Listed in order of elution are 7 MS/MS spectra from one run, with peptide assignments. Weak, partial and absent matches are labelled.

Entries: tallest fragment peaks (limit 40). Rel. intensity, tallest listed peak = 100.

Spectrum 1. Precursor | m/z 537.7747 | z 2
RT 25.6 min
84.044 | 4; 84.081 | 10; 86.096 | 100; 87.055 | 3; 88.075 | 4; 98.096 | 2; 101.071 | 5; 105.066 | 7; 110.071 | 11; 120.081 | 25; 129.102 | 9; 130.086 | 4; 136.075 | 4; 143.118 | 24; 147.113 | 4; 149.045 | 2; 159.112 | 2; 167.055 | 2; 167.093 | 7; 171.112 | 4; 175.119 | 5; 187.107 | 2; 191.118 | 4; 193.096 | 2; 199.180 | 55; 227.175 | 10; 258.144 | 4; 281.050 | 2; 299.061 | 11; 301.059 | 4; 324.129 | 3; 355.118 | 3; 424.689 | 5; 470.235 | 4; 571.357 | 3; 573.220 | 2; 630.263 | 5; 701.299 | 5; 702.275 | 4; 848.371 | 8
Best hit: LIFAC[Carbamidomethyl]H[Carbamidomethyl]EK [75%]
Ion assignments: 147.113 [y1] | 470.235 [y3] | 630.263 [y4] | 701.299 [y5] | 848.371 [y6] | 424.689 [y6^2] | 227.175 [b2] | 129.102 [y1-H2O] | 130.086 [y1-NH3] | 258.144 [y2-H2O] | 199.180 [a2] | 324.129 [internal-H[Carbamidomethyl]E] | 355.118 [internal-C[Carbamidomethyl]H[Carbamidomethyl]] | 573.220 [internal-FAC[Carbamidomethyl]H[Carbamidomethyl]] | 84.044 [imm. E-H2O] | 84.081 [imm. K-NH3] | 86.096 [imm. L/I] | 110.071 [imm. H] | 120.081 [imm. F]

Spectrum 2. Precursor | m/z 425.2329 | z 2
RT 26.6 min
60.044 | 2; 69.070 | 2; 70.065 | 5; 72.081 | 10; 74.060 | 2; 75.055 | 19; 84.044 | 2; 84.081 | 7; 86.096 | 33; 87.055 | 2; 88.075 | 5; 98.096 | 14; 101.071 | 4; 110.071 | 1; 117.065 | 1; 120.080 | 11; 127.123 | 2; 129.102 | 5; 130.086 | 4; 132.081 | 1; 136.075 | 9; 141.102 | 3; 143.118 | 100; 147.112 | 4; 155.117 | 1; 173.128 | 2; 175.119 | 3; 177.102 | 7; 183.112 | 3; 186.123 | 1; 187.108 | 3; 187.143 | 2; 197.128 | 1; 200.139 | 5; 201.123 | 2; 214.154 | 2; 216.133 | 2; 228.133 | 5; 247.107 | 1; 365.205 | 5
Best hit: no reliable match

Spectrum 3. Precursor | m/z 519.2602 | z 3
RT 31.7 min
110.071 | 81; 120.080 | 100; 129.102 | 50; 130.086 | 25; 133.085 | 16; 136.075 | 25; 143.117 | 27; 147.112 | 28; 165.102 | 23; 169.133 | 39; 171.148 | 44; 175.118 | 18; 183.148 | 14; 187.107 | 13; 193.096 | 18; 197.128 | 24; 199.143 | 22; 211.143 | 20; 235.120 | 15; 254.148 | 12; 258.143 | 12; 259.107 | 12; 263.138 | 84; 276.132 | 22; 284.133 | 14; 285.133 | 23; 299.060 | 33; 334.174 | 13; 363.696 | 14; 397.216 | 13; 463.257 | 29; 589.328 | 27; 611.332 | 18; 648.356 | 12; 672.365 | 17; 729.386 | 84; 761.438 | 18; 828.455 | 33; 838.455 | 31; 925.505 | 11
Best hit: FPHFDVSHGSAQVK [60%]
Ion assignments: 147.112 [y1] | 589.328 [y6] | 363.696 [y7^2] | 129.102 [y1-H2O] | 130.086 [y1-NH3] | 258.143 [y5-NH3^2] | 110.071 [imm. H] | 120.080 [imm. F]

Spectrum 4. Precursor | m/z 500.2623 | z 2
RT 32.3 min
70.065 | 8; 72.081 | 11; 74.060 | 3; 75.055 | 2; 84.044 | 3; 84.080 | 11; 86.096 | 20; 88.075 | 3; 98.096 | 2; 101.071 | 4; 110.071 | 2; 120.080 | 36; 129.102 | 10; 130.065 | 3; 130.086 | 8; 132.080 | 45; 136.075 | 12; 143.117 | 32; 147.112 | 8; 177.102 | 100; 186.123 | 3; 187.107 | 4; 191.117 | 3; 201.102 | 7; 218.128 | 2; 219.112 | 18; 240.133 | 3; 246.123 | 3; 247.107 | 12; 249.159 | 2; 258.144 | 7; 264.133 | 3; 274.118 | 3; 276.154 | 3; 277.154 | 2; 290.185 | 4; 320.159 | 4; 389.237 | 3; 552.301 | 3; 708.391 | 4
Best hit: [Carbamidomethyl]-FSGVYLEK [75%]
Ion assignments: 147.112 [y1] | 276.154 [y2] | 389.237 [y3] | 552.301 [y4] | 708.391 [y6] | 129.102 [y1-H2O] | 130.086 [y1-NH3] | 258.144 [y2-H2O] | 274.118 [b2-H2O] | 177.102 [a1] | 264.133 [a2] | 249.159 [internal-YL-CO] | 277.154 [internal-YL] | 320.159 [internal-GVY] | 72.081 [imm. V] | 84.044 [imm. E-H2O] | 84.080 [imm. K-NH3] | 86.096 [imm. L/I] | 120.080 [imm. F] | 136.075 [imm. Y]

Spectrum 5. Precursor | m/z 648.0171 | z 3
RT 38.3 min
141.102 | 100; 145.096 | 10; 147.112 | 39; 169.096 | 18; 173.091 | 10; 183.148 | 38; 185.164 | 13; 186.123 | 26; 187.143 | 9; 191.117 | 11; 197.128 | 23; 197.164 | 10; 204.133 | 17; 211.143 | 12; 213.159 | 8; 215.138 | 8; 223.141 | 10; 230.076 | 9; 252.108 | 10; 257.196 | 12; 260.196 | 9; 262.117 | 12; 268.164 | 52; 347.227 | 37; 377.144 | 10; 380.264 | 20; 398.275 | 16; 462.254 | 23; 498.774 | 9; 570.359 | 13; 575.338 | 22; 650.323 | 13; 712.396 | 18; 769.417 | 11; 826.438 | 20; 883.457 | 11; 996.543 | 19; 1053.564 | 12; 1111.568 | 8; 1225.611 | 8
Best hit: none found

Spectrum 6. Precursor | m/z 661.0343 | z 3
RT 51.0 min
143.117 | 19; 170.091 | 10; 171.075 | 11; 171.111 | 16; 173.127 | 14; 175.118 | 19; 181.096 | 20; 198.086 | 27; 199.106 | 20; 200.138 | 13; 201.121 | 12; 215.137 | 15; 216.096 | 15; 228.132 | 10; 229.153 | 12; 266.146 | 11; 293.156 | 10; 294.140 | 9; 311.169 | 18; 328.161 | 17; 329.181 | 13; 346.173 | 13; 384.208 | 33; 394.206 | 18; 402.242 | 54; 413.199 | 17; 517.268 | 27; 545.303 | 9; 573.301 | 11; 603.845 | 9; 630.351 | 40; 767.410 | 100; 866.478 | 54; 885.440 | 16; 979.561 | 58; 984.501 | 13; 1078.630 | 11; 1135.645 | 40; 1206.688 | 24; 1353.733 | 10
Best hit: QSLTPTFAGVLVHIDNLR [99%]
Modified residues: none; Mass error: +0.9 ppm; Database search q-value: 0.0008; Cleavage: one end was not made by the enzyme; Residues whose order the peaks leave open: Q1-S2, T4-F7, N16-L17
Ion assignments: 175.118 [y1] | 402.242 [y3] | 517.268 [y4] | 630.351 [y5] | 767.410 [y6] | 384.208 [y6^2] | 866.478 [y7] | 979.561 [y8] | 1078.630 [y9] | 1135.645 [y10] | 1206.688 [y11] | 603.845 [y11^2] | 216.096 [b2] | 329.181 [b3] | 198.086 [b2-H2O] | 311.169 [b3-H2O] | 413.199 [b4-NH3] | 885.440 [b9-H2O] | 984.501 [b10-H2O] | 171.111 [internal-TP-CO] | 173.127 [internal-SL-CO] | 181.096 [internal-TP-H2O] | 199.106 [internal-TP] | 200.138 [internal-NL-CO] | 201.121 [internal-SL] | 215.137 [internal-LT] | 228.132 [internal-NL] | 328.161 [internal-PTF-H2O] | 346.173 [internal-PTF] | 573.301 [internal-PTFAGV]

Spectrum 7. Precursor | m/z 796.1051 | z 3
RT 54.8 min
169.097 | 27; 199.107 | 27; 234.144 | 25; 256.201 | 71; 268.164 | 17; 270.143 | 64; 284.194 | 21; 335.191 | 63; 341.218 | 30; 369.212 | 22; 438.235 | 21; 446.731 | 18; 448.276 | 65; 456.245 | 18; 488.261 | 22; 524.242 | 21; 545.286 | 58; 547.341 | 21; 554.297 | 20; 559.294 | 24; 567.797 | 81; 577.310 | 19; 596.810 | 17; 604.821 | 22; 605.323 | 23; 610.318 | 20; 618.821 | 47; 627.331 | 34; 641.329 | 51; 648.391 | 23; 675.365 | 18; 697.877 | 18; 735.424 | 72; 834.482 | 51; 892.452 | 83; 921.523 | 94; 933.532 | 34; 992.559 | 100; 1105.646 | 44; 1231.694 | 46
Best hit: unassigned

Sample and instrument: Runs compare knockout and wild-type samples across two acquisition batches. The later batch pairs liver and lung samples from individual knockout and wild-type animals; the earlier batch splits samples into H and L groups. Digest: trypsin. The spectra were recorded with HCD fragmentation.